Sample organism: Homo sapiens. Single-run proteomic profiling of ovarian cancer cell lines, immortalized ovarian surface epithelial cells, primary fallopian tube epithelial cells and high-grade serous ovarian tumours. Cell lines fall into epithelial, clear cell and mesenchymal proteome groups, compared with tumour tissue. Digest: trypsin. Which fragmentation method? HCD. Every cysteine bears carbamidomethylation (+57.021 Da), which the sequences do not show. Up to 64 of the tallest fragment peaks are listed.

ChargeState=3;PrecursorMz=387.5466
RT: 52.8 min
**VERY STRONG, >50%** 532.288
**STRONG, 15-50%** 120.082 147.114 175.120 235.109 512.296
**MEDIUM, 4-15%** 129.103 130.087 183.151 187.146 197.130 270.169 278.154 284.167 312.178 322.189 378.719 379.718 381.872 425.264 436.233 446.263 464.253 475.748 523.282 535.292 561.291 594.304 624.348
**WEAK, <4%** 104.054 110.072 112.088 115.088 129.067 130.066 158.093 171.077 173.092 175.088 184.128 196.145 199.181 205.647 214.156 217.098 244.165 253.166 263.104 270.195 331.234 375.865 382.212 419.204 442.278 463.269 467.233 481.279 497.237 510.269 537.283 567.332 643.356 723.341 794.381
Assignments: 175.120 y1 +R; 322.189 y2 +F; 436.233 y3 +N; 537.283 y4 +T; 594.304 y5 +G; 723.341 y6 +E; 794.381 y7 +A; 475.748 y8++ +R; 532.288 y9++ +L; 184.128 b3++ +PLR; 567.332 b5 +AE; 284.167 b5++; 624.348 b6 +G; 158.093 y1-NH3; 419.204 y3-NH3; 467.233 y8-NH3++; 523.282 y9-H2O++; 183.151 a2; 381.872 prec-NH3+++; 270.195 int(LR); 112.088 imm R-NH3; 120.082 imm F
Best match: PLRAEGTNFR (prob. 99%)
Precursor error: +7.0 ppm
Matched intensity: 51%
Backbone bonds with an ion: 9 of 9
Protein match: Programmed cell death 6-interacting protein (PDCD6IP, Q8WUM4)
Position in protein: 487-496
Taxon: Homo sapiens
Stretches of unproven order: none